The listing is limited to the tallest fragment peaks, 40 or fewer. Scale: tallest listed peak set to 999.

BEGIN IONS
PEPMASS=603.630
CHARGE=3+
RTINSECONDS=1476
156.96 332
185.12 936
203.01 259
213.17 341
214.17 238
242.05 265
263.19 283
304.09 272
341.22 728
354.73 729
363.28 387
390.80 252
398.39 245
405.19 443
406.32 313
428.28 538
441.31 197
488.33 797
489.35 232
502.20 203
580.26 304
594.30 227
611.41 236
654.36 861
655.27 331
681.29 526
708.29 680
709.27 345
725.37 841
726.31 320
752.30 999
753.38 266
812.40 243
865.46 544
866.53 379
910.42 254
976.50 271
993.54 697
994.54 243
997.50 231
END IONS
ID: TRVAPEASSDSPGLHPTS
Conf.: 99%
Modifications: none
Calculated monoisotopic mass: 1807.8701 Da
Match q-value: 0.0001
From protein: Mitochondrial tRNA-specific 2-thiouridylase 1 (Trmu, Q9DAT5)
Observed mass: 1807.868 Da
Order not fixed by the main ion series: T1-A4, G13-H15, P16-S18
Fragment annotation: b6 at 654.36; b7 at 725.37; y7(2+) at 354.73; y7 at 708.29; b4 at 428.28; b7(2+) at 363.28; y7+i at 709.27; b6+i at 655.27; b7+i at 726.31; b5(2+) at 263.19; y3 at 304.09; y9 at 910.42; y8(2+) at 398.39; b8 at 812.40; y6 at 611.41; y10 at 997.50; y6-17 at 594.30; y4 or b9-18(2+) at 441.31

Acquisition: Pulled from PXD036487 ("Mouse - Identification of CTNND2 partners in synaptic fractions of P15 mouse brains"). Derived from Mus musculus. Conditions of this sample: strain: Swiss; material: brain synaptic membrane fraction; time: postnatal day 15. enzyme=trypsin. MS instrument: Orbitrap Fusion | fragmentation: HCD. Fragments were measured at unit resolution, so match them within 0.5 m/z.